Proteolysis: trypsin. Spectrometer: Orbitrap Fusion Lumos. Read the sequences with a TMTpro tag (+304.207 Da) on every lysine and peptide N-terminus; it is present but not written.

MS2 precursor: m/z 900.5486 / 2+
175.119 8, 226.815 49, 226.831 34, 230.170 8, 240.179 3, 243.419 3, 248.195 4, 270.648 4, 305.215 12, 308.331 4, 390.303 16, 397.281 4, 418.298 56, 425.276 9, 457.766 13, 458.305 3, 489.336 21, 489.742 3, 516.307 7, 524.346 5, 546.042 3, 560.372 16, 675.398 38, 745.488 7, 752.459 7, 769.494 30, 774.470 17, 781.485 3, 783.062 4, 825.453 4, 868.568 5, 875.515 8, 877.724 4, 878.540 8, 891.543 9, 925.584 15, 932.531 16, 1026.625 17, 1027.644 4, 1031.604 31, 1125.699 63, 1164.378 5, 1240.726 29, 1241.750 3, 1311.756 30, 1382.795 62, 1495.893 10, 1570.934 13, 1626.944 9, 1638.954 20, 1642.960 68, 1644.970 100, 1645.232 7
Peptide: LAADVTGVPTLLVAR
Match probability: 0.99
Alternative assignments: n/a
Modified residues: only the fixed ones
Elemental formula: C75[13C]7H143N19[15N]2O23
Theoretical neutral mass: 1799.0841 Da
Precursor mass error: -0.8 ppm
Order taken from the database: P9-L11, L12-A14
Fragment annotation:
175.12  y1
458.31  y4
769.49  y7
868.57  y8
925.58  y9
1026.63  y10
1125.70  y11
1240.73  y12
1311.76  y13
1382.80  y14
418.30  b1
489.34  b2
560.37  b3
675.40  b4
774.47  b5
875.52  b6
932.53  b7
1031.60  b8
752.46  y7-NH3
390.30  a1
891.54  prec-H2O(2+)
397.28  internal LLVA
425.28  internal PTLL
524.35  internal PTLLV
305.22  intact tag